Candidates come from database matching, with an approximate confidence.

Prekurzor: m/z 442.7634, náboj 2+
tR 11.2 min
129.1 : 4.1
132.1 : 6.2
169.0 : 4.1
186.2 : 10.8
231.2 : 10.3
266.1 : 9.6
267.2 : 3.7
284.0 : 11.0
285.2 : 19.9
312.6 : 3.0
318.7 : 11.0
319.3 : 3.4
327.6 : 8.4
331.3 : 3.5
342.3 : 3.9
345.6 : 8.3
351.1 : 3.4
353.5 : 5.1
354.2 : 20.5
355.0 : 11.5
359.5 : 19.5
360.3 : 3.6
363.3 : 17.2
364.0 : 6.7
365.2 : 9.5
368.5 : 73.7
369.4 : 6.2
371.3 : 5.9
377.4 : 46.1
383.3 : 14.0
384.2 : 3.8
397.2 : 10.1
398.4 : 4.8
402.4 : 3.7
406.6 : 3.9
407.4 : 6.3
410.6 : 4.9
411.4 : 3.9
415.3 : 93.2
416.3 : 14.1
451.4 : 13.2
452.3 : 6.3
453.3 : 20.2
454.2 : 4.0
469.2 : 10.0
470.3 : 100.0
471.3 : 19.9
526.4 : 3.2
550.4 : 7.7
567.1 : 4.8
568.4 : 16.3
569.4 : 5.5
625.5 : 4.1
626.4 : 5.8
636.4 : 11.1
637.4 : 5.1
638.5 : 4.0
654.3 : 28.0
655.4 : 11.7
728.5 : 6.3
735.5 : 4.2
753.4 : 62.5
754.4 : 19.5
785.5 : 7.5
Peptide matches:
- VGKGQPSVL 0.99
Chemical formula: C39H69N11O12; Precursor mass error: -0.5 ppm; Matched intensity: 58%; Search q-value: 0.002; Protein match: Prothrombin (F2, P00734); Position in protein: 515-523; Organism: Homo sapiens
Matched peaks:
132.1  y1
231.2  y2
415.3  y4
728.5  y7
785.5  y8
285.2  b3
342.3  b4
470.3  b5
654.3  b7
753.4  b8
377.4  b8^2
397.2  y4-18
453.3  b5-17
550.4  b6-17
636.4  b7-18
735.5  b8-18
129.1  a2
626.4  a7
416.3  y4 13C
454.2  b5-17 13C
471.3  b5 13C
655.4  b7 13C
754.4  b8 13C

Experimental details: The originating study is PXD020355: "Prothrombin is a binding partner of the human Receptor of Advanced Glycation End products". The sample was obtained from Homo sapiens. Experimental condition: material: plasma; extract: pull-down eluate, SDS-PAGE gel band, trypsin and chymotrypsin in-gel digest; fraction: gel spot 14. Proteolytic enzyme: chymotrypsin. Tandem mass spectra were obtained on LTQ Orbitrap by means of CID fragmentation. Fragment m/z values are accurate only to about 0.5.